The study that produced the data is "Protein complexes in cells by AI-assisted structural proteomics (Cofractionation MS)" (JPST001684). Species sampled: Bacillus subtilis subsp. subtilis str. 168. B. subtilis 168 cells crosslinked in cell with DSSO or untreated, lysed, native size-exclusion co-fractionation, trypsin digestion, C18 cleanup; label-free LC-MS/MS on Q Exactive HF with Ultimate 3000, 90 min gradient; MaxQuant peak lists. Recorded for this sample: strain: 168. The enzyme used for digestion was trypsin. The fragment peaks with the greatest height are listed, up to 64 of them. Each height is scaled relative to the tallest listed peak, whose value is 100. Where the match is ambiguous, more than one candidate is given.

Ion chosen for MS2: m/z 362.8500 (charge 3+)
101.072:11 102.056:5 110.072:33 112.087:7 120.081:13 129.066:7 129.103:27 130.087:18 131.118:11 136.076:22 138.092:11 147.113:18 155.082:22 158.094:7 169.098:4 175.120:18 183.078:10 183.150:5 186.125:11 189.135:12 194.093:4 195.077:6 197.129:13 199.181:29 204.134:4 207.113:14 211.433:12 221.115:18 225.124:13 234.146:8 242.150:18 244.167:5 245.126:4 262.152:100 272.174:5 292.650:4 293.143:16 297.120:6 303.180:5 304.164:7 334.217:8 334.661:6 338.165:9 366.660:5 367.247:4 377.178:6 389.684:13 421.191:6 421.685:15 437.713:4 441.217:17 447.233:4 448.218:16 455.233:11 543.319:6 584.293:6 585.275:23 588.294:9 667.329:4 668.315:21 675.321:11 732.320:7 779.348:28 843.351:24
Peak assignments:
* 175.120 = y1
* 262.152 = y2
* 377.178 = y3
* 448.218 = y4
* 585.275 = y5
* 293.143 = y5(2+)
* 732.320 = y6
* 366.660 = y6(2+)
* 158.094 = y1-NH3
* 245.126 = y2-NH3
* 668.315 = y6-CH4SO
* 334.661 = y6-CH4SO(2+)
* 843.351 = y7-NH3
* 421.685 = y7-H2O(2+)
* 199.181 = a2
* 101.072 = immonium Q
* 110.072 = immonium H
* 112.087 = immonium R-NH3
Interpretation: ILQM(ox)HAN(deam)SR - 0.98
Elemental formula: C44H75N15O15S; Cleavages seen: 6 of 8; Protein match: Elongation factor G (fusA, P80868); Position in protein: 354-362; Observed mass: 1085.528 Da